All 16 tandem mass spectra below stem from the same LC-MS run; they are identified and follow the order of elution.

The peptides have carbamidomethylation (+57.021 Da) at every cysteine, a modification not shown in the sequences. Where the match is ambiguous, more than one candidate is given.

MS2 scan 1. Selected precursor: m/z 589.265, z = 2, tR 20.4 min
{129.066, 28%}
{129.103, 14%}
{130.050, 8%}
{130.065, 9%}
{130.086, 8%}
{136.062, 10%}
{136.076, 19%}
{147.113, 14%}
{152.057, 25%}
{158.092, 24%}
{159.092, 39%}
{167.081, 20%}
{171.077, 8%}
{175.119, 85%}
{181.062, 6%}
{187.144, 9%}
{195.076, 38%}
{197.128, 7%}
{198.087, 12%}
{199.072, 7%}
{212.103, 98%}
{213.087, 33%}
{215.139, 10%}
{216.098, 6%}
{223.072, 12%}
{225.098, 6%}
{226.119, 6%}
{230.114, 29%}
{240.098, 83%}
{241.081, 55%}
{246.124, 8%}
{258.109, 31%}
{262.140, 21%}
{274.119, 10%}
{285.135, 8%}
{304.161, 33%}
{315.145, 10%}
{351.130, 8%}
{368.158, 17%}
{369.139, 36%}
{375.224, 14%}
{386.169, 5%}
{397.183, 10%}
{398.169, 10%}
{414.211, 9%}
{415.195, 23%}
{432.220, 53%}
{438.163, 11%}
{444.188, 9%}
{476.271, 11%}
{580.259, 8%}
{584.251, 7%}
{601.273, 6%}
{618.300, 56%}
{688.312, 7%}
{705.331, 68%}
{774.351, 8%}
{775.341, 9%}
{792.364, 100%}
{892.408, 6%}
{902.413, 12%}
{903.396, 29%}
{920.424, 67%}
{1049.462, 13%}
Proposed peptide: QEQSSWQER [99%]
Explained intensity: 65%; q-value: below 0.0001; Protein's organism: Proteus mirabilis; Residues the ladder does not order: none
Assignments: 175.119: y1; 304.161: y2; 432.220: y3; 618.300: y4; 705.331: y5; 792.364: y6; 920.424: y7; 1049.462: y8; 258.109: b2; 386.169: b3; 158.092: y1-NH3; 414.211: y3-H2O; 415.195: y3-NH3; 601.273: y4-NH3; 774.351: y6-H2O; 775.341: y6-NH3; 902.413: y7-H2O; 903.396: y7-NH3; 240.098: b2-H2O; 241.081: b2-NH3; 368.158: b3-H2O; 369.139: b3-NH3; 230.114: a2; 580.259: parent-H2O 2+; 198.087: internal-QS-H2O; 216.098: internal-QS; 246.124: internal-SW-CO; 274.119: internal-SW; 315.145: internal-WQ; 444.188: internal-WQE; 159.092: imm. W

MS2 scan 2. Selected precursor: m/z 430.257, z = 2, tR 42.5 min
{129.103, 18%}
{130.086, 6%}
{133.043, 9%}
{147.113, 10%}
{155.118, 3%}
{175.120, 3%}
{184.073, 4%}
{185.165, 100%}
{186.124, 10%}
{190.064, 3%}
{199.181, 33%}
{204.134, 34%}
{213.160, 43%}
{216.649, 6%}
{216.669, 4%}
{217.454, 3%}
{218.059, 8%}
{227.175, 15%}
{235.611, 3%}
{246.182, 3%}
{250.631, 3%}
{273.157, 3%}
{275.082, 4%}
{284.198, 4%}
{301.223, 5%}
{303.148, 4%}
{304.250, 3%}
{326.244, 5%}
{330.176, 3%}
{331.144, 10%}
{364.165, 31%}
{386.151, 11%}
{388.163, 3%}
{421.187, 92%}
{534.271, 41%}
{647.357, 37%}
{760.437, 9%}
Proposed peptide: VLLIGCGK [99%]
Explained intensity: 90%; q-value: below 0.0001; Protein's organism: Proteus mirabilis; Residues the ladder does not order: none
Assignments: 147.113: y1; 204.134: y2; 364.165: y3; 421.187: y4; 534.271: y5; 647.357: y6; 760.437: y7; 213.160: b2; 326.244: b3; 129.103: y1-H2O; 130.086: y1-NH3; 186.124: y2-H2O; 185.165: a2; 190.064: internal-GC-CO; 199.181: internal-LL-CO; 218.059: internal-GC; 227.175: internal-LL; 275.082: internal-GCG; 284.198: internal-LIG; 331.144: internal-IGC; 388.163: internal-IGCG; 133.043: imm. C(cam)

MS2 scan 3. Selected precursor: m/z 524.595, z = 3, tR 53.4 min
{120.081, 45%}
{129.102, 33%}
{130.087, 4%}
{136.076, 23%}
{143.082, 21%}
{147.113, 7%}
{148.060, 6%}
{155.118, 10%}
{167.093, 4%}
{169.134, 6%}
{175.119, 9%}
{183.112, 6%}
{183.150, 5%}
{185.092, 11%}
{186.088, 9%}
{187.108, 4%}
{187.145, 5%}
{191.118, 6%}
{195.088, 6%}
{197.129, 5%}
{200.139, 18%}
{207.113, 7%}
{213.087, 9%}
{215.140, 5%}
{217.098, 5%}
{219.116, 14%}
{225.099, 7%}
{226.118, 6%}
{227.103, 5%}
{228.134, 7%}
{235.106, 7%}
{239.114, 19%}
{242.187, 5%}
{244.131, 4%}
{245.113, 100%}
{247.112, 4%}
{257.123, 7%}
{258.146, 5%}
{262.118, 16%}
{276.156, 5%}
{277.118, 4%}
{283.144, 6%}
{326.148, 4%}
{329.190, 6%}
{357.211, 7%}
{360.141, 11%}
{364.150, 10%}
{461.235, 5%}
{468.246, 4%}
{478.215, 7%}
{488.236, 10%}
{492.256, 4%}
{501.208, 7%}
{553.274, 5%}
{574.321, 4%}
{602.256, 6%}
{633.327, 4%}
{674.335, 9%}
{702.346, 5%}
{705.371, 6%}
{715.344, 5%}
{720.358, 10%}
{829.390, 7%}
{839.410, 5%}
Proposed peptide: AANITHSFEIKDPE [90%]
Explained intensity: 40%; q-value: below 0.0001; Protein's organism: Proteus mirabilis; Residues the ladder does not order: I4-I10
Assignments: 148.060: y1; 245.113: y2; 360.141: y3; 488.236: y4; 143.082: b2; 257.123: b3; 227.103: y2-H2O; 239.114: b3-H2O; 326.148: internal-THS; 357.211: internal-IKD; 364.150: internal-SFE; 501.208: internal-HSFE; 120.081: imm. F

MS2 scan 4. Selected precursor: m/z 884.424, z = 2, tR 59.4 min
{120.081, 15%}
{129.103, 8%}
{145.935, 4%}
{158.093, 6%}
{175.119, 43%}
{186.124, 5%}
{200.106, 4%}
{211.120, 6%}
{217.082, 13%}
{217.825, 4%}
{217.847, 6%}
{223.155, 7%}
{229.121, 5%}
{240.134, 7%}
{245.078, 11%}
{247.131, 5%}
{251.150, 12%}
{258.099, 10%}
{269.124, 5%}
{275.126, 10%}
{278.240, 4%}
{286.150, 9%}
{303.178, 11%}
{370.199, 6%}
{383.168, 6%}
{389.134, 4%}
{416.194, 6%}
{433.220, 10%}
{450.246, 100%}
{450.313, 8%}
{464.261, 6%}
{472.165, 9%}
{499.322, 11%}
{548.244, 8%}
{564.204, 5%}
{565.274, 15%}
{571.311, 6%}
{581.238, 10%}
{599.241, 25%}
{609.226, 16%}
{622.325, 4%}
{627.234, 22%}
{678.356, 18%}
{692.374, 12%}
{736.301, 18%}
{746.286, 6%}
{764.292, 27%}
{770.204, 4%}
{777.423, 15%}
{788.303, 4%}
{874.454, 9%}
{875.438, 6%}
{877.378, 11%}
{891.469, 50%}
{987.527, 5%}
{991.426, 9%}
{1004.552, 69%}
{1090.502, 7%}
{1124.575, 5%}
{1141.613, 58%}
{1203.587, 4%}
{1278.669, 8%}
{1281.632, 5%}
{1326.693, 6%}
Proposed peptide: DESGTHHLNVLDFQR [99%]
Explained intensity: 82%; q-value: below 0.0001; Protein's organism: Proteus mirabilis; Residues the ladder does not order: D1-E2, S3-G4
Assignments: 175.119: y1; 303.178: y2; 450.246: y3; 565.274: y4; 678.356: y5; 777.423: y6; 891.469: y7; 1004.552: y8; 1141.613: y9; 571.311: y9 2+; 1278.669: y10; 245.078: b2; 389.134: b4; 627.234: b6; 764.292: b7; 877.378: b8; 991.426: b9; 1090.502: b10; 1203.587: b11; 158.093: y1-NH3; 286.150: y2-NH3; 433.220: y3-NH3; 548.244: y4-NH3; 874.454: y7-NH3; 987.527: y8-NH3; 1124.575: y9-NH3; 472.165: b5-H2O; 609.226: b6-H2O; 746.286: b7-H2O; 217.082: a2; 599.241: a6; 736.301: a7; 223.155: internal-HL-CO; 247.131: internal-HH-CO; 251.150: internal-HL; 275.126: internal-HH; 383.168: internal-SGTH; 464.261: internal-HLNV; 120.081: imm. F

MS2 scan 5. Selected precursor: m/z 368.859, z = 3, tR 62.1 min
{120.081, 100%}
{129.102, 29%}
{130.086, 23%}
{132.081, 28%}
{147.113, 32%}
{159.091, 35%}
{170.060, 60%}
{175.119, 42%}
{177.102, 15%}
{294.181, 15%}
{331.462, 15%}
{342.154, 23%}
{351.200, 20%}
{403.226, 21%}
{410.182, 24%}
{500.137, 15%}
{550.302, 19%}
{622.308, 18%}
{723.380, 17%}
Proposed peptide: GHFPPFAGFK [90%]
Explained intensity: 44%; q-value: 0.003; Protein's organism: Proteus mirabilis; Residues the ladder does not order: G1-F3, P4-A7
Assignments: 147.113: y1; 294.181: y2; 351.200: y3; 342.154: b3; 129.102: y1-H2O; 130.086: y1-NH3; 120.081: imm. F

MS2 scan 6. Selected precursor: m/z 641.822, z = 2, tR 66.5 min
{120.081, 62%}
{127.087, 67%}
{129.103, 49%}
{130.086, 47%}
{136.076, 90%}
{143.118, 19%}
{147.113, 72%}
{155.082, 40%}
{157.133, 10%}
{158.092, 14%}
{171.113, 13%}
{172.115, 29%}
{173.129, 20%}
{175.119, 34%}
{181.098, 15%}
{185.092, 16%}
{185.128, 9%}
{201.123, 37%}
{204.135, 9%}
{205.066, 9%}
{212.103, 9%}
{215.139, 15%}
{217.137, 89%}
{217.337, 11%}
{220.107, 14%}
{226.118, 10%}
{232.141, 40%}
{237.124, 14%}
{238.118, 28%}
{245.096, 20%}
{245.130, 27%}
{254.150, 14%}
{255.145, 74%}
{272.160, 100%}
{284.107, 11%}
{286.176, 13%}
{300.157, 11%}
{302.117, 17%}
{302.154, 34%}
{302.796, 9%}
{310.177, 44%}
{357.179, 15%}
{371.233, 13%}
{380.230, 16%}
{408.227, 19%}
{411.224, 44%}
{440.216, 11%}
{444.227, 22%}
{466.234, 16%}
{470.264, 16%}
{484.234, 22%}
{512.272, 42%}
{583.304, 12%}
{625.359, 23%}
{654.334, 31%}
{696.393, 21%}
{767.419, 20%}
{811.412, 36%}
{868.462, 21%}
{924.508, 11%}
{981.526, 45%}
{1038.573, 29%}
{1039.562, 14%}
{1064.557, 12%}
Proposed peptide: GPM(ox)GLDALTTYK [99%]
Explained intensity: 41%; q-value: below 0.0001; Protein's organism: Proteus mirabilis; Residues the ladder does not order: G1-P2, L5-D6
Assignments: 147.113: y1; 310.177: y2; 411.224: y3; 512.272: y4; 625.359: y5; 696.393: y6; 924.508: y8; 981.526: y9; 155.082: b2; 302.117: b3; 129.103: y1-H2O; 130.086: y1-NH3; 1064.557: y10-CH4SO; 238.118: b3-CH4SO; 284.107: b3-H2O; 408.227: b5-CH4SO; 127.087: a2; 286.176: internal-ALT; 300.157: internal-LDA; 357.179: internal-GLDA; 136.076: imm. Y

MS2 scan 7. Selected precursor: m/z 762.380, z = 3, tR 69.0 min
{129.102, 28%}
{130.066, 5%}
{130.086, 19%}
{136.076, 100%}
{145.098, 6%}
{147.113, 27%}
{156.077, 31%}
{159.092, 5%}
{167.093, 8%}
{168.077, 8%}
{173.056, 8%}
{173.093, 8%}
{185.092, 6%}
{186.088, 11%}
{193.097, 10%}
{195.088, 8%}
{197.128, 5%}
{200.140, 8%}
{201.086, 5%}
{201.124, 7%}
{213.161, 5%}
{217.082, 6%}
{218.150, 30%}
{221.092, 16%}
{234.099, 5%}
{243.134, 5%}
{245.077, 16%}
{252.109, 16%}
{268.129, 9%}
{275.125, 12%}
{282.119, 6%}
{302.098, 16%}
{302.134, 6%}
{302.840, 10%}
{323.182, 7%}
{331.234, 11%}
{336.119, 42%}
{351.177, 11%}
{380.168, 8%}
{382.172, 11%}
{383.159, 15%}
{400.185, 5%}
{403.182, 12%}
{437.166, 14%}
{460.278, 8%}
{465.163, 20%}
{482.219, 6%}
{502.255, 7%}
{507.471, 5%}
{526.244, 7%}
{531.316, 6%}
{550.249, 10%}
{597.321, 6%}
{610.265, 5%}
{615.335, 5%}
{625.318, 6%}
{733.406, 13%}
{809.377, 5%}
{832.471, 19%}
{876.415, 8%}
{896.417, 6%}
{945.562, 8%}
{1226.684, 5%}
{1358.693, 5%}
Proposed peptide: YGDEIGGHVMSGHIVTTAEIAK [99%]
Explained intensity: 70%; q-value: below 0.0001; Protein's organism: Proteus mirabilis; Residues the ladder does not order: Y1-G2, I5-M10, S11-H13
Assignments: 147.113: y1; 218.150: y2; 331.234: y3; 460.278: y4; 531.316: y5; 733.406: y7; 832.471: y8; 945.562: y9; 1226.684: y12; 221.092: b2; 336.119: b3; 465.163: b4; 129.102: y1-H2O; 130.086: y1-NH3; 200.140: y2-H2O; 201.124: y2-NH3; 615.335: y6-NH3; 193.097: a2; 437.166: a4; 145.098: internal-TA-CO; 167.093: internal-GH-CO; 173.056: internal-GD; 173.093: internal-TA; 195.088: internal-GH; 201.086: internal-AE; 213.161: internal-IV; 217.082: internal-DE-CO; 243.134: internal-EI; 245.077: internal-DE; 252.109: internal-GGH; 282.119: internal-SGH; 302.098: internal-GDE; 302.134: internal-TAE; 351.177: internal-GGHV; 403.182: internal-TTAE; 136.076: imm. Y

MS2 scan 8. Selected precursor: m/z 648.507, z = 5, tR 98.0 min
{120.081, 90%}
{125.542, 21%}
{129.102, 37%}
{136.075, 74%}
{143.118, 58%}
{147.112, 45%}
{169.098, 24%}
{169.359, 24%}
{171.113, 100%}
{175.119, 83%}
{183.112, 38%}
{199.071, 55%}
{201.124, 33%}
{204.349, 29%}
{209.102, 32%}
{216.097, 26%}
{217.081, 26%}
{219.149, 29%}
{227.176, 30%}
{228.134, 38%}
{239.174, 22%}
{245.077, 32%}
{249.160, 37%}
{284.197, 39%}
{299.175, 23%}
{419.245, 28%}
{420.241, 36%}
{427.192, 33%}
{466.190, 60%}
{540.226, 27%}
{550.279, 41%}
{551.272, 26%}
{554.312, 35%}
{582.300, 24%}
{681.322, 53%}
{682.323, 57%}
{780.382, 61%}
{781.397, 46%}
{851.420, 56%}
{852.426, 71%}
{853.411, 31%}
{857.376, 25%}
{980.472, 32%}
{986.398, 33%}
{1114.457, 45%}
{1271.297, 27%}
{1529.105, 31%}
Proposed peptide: VAILDENISQDAHPALYHHQEYIDMCR [90%]
Explained intensity: 28%; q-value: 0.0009; Protein's organism: Proteus mirabilis; Residues the ladder does not order: V1-A2, L4-H19, E21-D24, M25-C26
Assignments: 175.119: y1; 466.190: y3; 986.398: y7; 1114.457: y8; 171.113: b2; 284.197: b3; 143.118: a2; 551.272: internal-LYHH; 582.300: internal-PALYH; 136.075: imm. Y

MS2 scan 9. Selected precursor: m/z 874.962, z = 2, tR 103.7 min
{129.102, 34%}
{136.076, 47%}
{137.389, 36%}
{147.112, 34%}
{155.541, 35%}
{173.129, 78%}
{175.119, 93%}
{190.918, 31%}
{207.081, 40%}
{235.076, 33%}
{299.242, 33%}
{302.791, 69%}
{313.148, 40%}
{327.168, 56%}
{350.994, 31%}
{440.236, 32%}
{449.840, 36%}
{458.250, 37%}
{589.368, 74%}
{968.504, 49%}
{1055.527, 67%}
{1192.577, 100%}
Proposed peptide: SLSGIVHSYTDTLVTR [90%]
Explained intensity: 52%; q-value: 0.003; Protein's organism: Proteus mirabilis; Residues the ladder does not order: S1-V6, Y9-D11, T12-T15
Assignments: 175.119: y1; 589.368: y5; 968.504: y8; 1055.527: y9; 1192.577: y10; 327.168: b4-H2O; 173.129: a2; 136.076: imm. Y

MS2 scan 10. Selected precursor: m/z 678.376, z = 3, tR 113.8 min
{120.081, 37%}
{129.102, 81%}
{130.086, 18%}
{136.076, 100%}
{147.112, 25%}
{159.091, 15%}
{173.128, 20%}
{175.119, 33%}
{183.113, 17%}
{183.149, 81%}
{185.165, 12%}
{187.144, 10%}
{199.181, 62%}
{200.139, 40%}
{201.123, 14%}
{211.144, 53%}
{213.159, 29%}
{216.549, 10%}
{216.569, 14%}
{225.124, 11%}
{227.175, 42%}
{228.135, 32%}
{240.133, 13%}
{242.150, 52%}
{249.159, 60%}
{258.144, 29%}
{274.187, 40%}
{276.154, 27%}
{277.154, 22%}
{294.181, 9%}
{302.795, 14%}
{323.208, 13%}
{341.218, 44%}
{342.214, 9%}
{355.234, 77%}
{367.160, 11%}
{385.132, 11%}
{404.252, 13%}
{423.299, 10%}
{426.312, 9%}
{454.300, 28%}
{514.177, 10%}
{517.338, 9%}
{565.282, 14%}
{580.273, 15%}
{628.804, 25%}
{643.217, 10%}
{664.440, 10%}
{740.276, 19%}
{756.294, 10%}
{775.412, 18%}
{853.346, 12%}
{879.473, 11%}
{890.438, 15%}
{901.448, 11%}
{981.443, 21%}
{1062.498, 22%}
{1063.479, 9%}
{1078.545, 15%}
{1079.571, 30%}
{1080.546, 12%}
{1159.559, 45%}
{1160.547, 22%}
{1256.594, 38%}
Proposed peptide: ILQVLPLPPGDDEELKEK [99%]
Explained intensity: 43%; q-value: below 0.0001; Protein's organism: Proteus mirabilis; Residues the ladder does not order: L5-P6, G10-D11
Assignments: 147.112: y1; 276.154: y2; 404.252: y3; 517.338: y4; 775.412: y6; 890.438: y7; 1062.498: y9; 1159.559: y10; 580.273: y10 2+; 1256.594: y11; 628.804: y11 2+; 227.175: b2; 355.234: b3; 454.300: b4; 664.440: b6; 879.473: b16 2+; 129.102: y1-H2O; 130.086: y1-NH3; 258.144: y2-H2O; 199.181: a2; 341.218: internal-LQV; 367.160: internal-PPGD; 385.132: internal-PGDD; 423.299: internal-VLPL; 514.177: internal-PGDDE; 643.217: internal-PGDDEE

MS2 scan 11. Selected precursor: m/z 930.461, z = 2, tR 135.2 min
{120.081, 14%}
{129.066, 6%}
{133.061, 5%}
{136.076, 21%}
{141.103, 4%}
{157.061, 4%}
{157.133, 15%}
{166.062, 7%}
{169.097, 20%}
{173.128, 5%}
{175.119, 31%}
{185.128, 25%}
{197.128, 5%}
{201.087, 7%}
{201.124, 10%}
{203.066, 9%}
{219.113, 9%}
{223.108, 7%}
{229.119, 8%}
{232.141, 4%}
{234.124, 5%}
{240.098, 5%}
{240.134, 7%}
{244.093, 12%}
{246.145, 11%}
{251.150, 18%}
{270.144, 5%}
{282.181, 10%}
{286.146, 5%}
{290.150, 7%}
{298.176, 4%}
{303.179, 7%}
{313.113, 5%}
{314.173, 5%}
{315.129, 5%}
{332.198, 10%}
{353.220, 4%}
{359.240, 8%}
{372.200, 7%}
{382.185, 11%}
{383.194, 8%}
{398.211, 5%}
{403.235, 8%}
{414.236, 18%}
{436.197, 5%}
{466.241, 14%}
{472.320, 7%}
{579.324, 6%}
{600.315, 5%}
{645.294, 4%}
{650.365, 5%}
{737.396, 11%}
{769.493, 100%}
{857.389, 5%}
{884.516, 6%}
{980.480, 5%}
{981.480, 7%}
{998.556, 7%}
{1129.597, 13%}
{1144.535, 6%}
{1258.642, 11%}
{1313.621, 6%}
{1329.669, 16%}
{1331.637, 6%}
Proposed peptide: GADSSLAEMNDPSLLAIR [99%]
Explained intensity: 35%; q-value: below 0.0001; Protein's organism: Proteus mirabilis; Residues the ladder does not order: G1-A2, S4-L6, P12-L14, A16-I17
Assignments: 175.119: y1; 359.240: y3; 472.320: y4; 769.493: y7; 884.516: y8; 998.556: y9; 1129.597: y10; 1258.642: y11; 1329.669: y12; 129.066: b2; 244.093: b3; 313.113: b4-H2O; 298.176: internal-PSL
Likely co-fragmented peptide: IHMFDVNIDDEQGEYNESAIYQR, 3+, precursor 929.42. Ions: 251.150: b2; 303.179: y2; 466.241: y3; 579.324: y4; 737.396: y6; 857.389: b7; 980.480: y8

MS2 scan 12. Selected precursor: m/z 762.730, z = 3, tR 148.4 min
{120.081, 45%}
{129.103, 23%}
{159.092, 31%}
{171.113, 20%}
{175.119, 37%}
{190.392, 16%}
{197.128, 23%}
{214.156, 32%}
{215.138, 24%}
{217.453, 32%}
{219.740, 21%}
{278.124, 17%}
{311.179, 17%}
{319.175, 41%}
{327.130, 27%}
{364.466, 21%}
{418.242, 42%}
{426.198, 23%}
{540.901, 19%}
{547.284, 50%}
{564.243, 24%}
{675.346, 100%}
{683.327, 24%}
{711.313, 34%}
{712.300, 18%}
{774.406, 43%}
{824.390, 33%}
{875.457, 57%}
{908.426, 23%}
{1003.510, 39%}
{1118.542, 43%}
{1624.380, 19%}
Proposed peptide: QISDHFLTLLDGATVQEVSGR [90%]
Explained intensity: 68%; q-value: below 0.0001; Protein's organism: Proteus mirabilis; Residues the ladder does not order: Q1-L10, G12-A13, S19-G20
Assignments: 175.119: y1; 319.175: y3; 418.242: y4; 547.284: y5; 675.346: y6; 774.406: y7; 875.457: y8; 1003.510: y10; 1118.542: y11; 426.198: b4-H2O; 564.243: b5-NH3; 711.313: b6-NH3; 824.390: b7-NH3; 214.156: a2; 197.128: internal-LT-H2O; 215.138: internal-LT; 120.081: imm. F

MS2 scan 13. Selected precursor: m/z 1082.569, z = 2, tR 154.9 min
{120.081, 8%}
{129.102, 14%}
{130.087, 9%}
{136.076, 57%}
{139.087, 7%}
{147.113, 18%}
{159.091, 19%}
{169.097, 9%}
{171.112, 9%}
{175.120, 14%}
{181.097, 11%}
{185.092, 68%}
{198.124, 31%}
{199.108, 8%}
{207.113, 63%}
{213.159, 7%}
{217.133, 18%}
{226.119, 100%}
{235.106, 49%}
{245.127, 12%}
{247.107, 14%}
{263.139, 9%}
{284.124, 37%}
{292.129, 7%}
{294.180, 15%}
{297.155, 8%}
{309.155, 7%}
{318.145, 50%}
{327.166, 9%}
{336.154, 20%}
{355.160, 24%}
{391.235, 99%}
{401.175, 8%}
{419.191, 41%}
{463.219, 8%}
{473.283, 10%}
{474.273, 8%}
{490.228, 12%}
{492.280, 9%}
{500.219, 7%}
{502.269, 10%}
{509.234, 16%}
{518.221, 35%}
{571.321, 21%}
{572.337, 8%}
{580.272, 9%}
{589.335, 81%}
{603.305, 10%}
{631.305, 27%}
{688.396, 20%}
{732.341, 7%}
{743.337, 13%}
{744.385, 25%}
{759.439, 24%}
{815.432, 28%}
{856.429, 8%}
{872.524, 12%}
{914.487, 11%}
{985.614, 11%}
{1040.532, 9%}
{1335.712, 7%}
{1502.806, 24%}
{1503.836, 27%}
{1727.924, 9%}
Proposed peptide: AYTTPQPADAYLIAVPTPFK [99%]
Explained intensity: 75%; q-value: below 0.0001; Protein's organism: Proteus mirabilis; Residues the ladder does not order: A1-Y2, P5-Q6, P7-Y11
Assignments: 147.113: y1; 294.180: y2; 391.235: y3; 492.280: y4; 589.335: y5; 688.396: y6; 759.439: y7; 872.524: y8; 985.614: y9; 1502.806: y14; 1727.924: y16; 235.106: b2; 336.154: b3; 129.102: y1-H2O; 130.087: y1-NH3; 474.273: y4-H2O; 571.321: y5-H2O; 318.145: b3-H2O; 419.191: b4-H2O; 207.113: a2; 169.097: internal-PA; 171.112: internal-AV; 181.097: internal-TP-H2O; 198.124: internal-PQ-CO; 199.108: internal-TP; 217.133: internal-PF-CO; 226.119: internal-PQ; 245.127: internal-PF; 284.124: internal-PAD; 297.155: internal-QPA; 309.155: internal-TPQ-H2O; 327.166: internal-TPQ; 355.160: internal-PADA; 463.219: internal-YTTP; 509.234: internal-PQPAD; 518.221: internal-PADAY; 580.272: internal-PQPADA; 631.305: internal-PADAYL; 120.081: imm. F; 136.076: imm. Y

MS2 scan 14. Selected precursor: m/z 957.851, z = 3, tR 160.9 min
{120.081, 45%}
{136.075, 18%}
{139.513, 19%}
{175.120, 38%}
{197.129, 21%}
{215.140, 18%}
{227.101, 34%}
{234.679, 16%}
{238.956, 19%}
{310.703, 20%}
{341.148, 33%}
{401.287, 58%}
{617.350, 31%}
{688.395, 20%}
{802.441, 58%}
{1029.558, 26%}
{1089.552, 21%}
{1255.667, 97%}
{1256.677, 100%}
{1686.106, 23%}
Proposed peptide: FPAVHHLVSTITAELPENLNATDLLR [90%]
Explained intensity: 81%; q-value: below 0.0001; Protein's organism: Proteus mirabilis; Residues the ladder does not order: F1-L7, V8-L15, P16-E17, N18-N20, T22-D23
Assignments: 175.120: y1; 401.287: y3; 617.350: y5; 688.395: y6; 1029.558: y9; 1255.667: y11; 802.441: b7; 197.129: internal-TI-H2O; 215.140: internal-TI; 227.101: internal-PE; 341.148: internal-PEN; 120.081: imm. F; 1256.677: y11 isotope

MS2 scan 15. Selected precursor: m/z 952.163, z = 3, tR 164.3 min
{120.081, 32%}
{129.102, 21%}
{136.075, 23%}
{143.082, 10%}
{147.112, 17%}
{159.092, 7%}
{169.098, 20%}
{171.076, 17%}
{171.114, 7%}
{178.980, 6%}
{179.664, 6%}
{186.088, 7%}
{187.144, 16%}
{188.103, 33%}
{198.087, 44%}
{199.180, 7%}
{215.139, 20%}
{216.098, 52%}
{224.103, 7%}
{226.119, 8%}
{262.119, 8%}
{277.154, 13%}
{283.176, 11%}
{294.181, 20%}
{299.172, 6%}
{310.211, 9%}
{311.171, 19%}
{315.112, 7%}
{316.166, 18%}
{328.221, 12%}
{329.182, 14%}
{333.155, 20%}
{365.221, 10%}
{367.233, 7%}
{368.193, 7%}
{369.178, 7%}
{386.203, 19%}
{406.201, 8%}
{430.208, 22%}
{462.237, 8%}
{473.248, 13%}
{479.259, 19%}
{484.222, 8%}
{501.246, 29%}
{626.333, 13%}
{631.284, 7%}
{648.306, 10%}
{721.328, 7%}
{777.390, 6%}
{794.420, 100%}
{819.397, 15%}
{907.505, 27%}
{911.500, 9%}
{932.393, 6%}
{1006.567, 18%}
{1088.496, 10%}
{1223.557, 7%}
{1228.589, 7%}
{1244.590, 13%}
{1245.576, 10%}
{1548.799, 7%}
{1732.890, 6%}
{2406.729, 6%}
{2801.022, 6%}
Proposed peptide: NTIGVGVNRPGCFAEYLVIPAFNAFK [90%]
Explained intensity: 74%; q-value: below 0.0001; Protein's organism: Proteus mirabilis; Residues the ladder does not order: N1-T2, V5-R9, P10-L17, P20-A21
Assignments: 147.112: y1; 294.181: y2; 365.221: y3; 479.259: y4; 626.333: y5; 794.420: y7; 907.505: y8; 1006.567: y9; 216.098: b2; 329.182: b3; 386.203: b4; 911.500: b9; 129.102: y1-H2O; 277.154: y2-NH3; 462.237: y4-NH3; 777.390: y7-NH3; 198.087: b2-H2O; 311.171: b3-H2O; 368.193: b4-H2O; 369.178: b4-NH3; 188.103: a2; 169.098: internal-PA; 171.114: internal-IG; 186.088: internal-NA; 187.144: internal-TI-CO; 215.139: internal-TI; 262.119: internal-FN; 310.211: internal-VIP; 315.112: internal-PGC; 316.166: internal-PAF; 333.155: internal-AFN; 430.208: internal-PAFN; 501.246: internal-PAFNA; 120.081: imm. F; 136.075: imm. Y

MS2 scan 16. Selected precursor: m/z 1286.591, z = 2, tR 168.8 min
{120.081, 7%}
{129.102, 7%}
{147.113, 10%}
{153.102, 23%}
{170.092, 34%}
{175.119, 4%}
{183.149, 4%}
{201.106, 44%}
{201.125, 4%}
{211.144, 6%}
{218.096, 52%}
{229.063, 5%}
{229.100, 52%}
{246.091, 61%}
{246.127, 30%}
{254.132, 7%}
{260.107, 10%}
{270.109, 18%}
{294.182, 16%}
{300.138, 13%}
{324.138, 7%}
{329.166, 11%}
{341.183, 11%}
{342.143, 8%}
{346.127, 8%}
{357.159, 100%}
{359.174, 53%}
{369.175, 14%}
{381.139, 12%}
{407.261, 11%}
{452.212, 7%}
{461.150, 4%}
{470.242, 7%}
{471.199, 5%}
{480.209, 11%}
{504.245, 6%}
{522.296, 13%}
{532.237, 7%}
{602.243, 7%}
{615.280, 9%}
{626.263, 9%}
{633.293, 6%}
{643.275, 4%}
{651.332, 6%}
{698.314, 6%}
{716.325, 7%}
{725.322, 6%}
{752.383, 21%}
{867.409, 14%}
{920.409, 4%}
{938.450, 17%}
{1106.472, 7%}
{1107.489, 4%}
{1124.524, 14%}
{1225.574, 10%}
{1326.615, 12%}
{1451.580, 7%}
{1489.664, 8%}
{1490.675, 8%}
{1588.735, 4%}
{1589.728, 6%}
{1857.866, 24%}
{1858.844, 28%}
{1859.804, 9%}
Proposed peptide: NMLPMQPGDVYTTWADTEDLFK [99%]
Explained intensity: 59%; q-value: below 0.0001; Protein's organism: Proteus mirabilis; Residues the ladder does not order: N1-M2, P4-Q6, P7-D9
Assignments: 147.113: y1; 294.182: y2; 407.261: y3; 522.296: y4; 651.332: y5; 752.383: y6; 867.409: y7; 938.450: y8; 1124.524: y9; 1225.574: y10; 1326.615: y11; 1489.664: y12; 1588.735: y13; 1857.866: y16; 1107.489: y19 2+; 246.091: b2; 359.174: b3; 129.102: y1-H2O; 920.409: y16-H2O 2+; 229.063: b2-NH3; 342.143: b3-NH3; 698.314: b6-NH3; 218.096: a2; 270.109: internal-PGD; 346.127: internal-DTE; 357.159: internal-PMQ; 369.175: internal-PGDV; 461.150: internal-DTED; 470.242: internal-LPMQ; 532.237: internal-PGDVY; 626.263: internal-PMQPGD; 120.081: imm. F; 1490.675: y12 isotope; 1589.728: y13 isotope

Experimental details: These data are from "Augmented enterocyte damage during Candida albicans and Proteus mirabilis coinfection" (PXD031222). The study's record names Candida albicans and Proteus mirabilis HI4320. Sample conditions: strain: HI4320; medium: KBM cell culture medium; treatment: none (unconditioned medium); time: 5 h. enzyme=trypsin. Data were collected on Q Exactive HF.